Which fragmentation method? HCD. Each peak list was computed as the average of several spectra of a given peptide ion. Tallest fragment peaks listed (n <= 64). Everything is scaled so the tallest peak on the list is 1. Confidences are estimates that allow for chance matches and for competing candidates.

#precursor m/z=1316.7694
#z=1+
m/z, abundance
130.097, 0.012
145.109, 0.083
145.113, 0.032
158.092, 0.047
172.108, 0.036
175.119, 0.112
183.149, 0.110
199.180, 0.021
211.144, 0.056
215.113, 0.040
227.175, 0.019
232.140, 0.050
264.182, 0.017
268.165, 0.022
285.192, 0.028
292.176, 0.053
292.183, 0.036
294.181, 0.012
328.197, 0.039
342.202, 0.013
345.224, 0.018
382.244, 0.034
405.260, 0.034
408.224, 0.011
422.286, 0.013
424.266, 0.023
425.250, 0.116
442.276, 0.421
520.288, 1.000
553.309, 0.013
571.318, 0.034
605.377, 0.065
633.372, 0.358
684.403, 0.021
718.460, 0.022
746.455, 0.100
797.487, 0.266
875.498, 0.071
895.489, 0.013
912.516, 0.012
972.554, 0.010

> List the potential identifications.
(itraq4)-FLDLLEPLGR
Confidence: 99%

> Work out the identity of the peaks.
145.109 → whole tag
175.119 → y1
183.149 → int PL-CO
199.180 → int LL-CO
211.144 → int PL
227.175 → int LL
232.140 → y2
264.182 → a1
268.165 → int PLG
292.176 → b1
342.202 → int LDL
345.224 → y3
405.260 → b2
424.266 → y4-H2O
442.276 → y4
520.288 → b3
553.309 → y5-H2O
571.318 → y5
605.377 → a4
633.372 → b4
684.403 → y6
718.460 → a5
746.455 → b5
797.487 → y7
875.498 → b6
895.489 → y8-NH3
912.516 → y8
972.554 → b7